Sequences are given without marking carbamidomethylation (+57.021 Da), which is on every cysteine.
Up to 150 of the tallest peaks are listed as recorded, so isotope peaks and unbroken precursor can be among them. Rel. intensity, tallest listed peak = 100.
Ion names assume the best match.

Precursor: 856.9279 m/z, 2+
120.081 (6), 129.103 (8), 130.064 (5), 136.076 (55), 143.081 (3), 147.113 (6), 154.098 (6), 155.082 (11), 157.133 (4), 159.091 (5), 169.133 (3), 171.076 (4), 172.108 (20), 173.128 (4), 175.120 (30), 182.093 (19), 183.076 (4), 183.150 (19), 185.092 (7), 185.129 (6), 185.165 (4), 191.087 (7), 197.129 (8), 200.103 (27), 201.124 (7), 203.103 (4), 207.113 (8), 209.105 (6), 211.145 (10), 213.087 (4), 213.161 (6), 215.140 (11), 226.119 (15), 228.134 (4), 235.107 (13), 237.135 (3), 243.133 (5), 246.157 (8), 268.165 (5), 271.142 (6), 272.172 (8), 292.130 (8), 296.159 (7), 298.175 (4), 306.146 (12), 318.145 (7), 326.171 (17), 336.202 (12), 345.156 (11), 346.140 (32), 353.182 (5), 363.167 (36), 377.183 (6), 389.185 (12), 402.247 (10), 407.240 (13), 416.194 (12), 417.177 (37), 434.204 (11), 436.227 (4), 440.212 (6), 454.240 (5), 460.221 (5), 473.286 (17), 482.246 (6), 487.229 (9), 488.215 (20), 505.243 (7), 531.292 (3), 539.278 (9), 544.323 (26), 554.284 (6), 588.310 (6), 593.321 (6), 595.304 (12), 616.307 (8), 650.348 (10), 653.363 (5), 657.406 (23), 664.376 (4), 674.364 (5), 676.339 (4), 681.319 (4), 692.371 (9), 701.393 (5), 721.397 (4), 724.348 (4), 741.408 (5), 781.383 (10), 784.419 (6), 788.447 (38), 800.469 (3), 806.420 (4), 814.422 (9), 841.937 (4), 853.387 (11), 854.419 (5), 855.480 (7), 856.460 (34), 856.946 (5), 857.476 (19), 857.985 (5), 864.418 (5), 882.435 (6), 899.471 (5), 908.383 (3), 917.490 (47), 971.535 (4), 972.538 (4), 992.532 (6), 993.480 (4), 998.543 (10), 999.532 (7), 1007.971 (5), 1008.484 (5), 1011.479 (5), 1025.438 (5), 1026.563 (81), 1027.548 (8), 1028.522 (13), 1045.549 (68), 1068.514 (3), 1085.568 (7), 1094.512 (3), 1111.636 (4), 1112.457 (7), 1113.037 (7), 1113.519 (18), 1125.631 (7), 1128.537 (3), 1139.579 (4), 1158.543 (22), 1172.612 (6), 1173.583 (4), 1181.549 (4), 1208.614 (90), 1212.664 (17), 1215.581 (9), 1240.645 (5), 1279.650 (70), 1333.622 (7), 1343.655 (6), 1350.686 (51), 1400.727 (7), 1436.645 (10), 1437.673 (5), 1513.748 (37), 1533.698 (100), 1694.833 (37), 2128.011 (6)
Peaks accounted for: Imm-Y at 136.076, AA internal at 143.081, LA-CO internal at 157.133, a2 at 172.108, y1 at 175.120, b2-H2O at 182.093, b2-NH3 at 183.076, LA internal at 185.129, b2 at 200.103, AY-CO internal at 207.113, AGV internal at 228.134, AY internal at 235.107, y2 at 246.157, YQ internal at 292.130, AYA internal at 306.146, b3-H2O at 345.156, b3-NH3 at 346.140, b3 at 363.167, AYAA internal at 377.183, y4 at 402.247, b4-H2O at 416.194, b4-NH3 at 417.177, b4 at 434.204, y5 at 473.286, b5-H2O at 487.229, b5-NH3 at 488.215, b5 at 505.243, y6 at 544.323, y7 at 657.406, y8 at 788.447, y9-H2O at 899.471, b8-NH3 at 908.383, y9 at 917.490, y10-NH3 at 1028.522, y10 at 1045.549, y11 at 1208.614, y12 at 1279.650, y13 at 1350.686, y14 at 1513.748
Candidate: QAYAAYQEMLAAGVAR
Probability correct: 99%
Alternatives: none in contention
Explained intensity: 48% | Cleavages seen: 13 of 15 | Neutral mass: 1711.841 Da

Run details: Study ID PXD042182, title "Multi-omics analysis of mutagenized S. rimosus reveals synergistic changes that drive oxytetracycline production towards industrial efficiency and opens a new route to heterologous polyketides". Species of origin: Streptomyces rimosus subsp. rimosus. Sample details: material: cells. Protein cleavage by trypsin. Data acquired on Q Exactive HF. Fragments with a clear isotope pattern were recalculated as singly charged ions.